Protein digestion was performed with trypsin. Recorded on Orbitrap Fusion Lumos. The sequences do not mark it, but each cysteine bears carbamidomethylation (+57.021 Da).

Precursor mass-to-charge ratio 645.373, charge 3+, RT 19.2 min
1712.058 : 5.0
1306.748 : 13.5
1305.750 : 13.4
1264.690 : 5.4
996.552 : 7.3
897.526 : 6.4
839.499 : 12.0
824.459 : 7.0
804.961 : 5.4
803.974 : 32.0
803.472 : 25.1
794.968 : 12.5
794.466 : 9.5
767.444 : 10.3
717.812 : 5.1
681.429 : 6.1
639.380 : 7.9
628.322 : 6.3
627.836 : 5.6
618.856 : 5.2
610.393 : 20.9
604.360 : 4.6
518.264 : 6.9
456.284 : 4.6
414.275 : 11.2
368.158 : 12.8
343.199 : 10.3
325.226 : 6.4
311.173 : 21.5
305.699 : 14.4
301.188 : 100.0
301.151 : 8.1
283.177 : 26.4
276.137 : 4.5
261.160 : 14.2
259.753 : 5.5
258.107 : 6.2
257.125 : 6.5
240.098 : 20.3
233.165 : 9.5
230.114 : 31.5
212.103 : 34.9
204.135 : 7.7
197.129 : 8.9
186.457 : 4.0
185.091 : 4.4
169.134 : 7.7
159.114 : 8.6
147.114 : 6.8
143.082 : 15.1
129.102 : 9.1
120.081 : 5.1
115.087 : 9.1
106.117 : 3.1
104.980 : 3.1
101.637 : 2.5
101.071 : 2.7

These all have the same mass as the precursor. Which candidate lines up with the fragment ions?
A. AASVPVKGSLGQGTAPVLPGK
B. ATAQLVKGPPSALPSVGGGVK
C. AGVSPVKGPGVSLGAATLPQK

AASVPVKGSLGQGTAPVLPGK, option A.

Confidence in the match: very strong
Explained peaks:
- y1, 147.114
- y2, 204.135
- y3, 301.188
- y4, 414.275
- y6, 610.393
- y6(2+), 305.699
- y7, 681.429
- y9, 839.499
- y17(2+), 803.472
- b2, 143.082
- b3, 230.114
- y1-18, 129.102
- y3-18, 283.177
- y14-17, 1264.690
- y17-18(2+), 794.466
- y17-17(2+), 794.968
- b3-18, 212.103
- b4-18, 311.173
- a2, 115.087
- precursor-18(3+), 639.380
- int(VP-28), 169.134
- int(VP), 197.129
- int(PVK), 325.226
- Imm-Q, 101.071
- y17(2+)+i, 803.974